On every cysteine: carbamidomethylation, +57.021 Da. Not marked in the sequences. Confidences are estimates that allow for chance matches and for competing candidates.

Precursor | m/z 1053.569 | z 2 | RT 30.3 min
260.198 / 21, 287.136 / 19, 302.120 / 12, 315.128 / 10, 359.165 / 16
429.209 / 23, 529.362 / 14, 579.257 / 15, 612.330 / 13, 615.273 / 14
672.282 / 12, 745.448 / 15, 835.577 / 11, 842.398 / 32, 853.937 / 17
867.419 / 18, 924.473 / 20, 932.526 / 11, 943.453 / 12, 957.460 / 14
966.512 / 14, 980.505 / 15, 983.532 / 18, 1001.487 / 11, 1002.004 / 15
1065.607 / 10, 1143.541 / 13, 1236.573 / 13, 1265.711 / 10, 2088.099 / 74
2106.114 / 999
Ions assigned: y(2)+ (260.198); b(5)+ (429.209); y(5)+ (529.362); b(7)+ (615.273); b(8)+ (672.282); b(10)+ (842.398); b(19)++ (867.419); b(11)+ (943.453); b(21)++ (980.505); precursor+ (2106.114)
Match: AGDGKDAGAVTVTEAPHGVLLK [probable]
Elemental formula: C91H152N26O31
Calculated monoisotopic mass: 2105.1117 Da
Share of listed intensity explained: 77%
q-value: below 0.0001
Order not fixed by the main ion series: A1-K5, D6-A7, A9-V10, V12-H17, G18-V19

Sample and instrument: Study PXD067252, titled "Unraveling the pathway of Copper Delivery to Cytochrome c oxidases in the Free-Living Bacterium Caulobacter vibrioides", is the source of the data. Sample species: Caulobacter vibrioides NA1000. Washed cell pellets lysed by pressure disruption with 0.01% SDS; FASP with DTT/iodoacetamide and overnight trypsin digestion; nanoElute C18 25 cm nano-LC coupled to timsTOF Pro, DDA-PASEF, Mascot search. Sample details: strain: NA1000; material: whole cells. The protein sample was treated with trypsin for digestion. What were the spectra measured on? timsTOF Pro.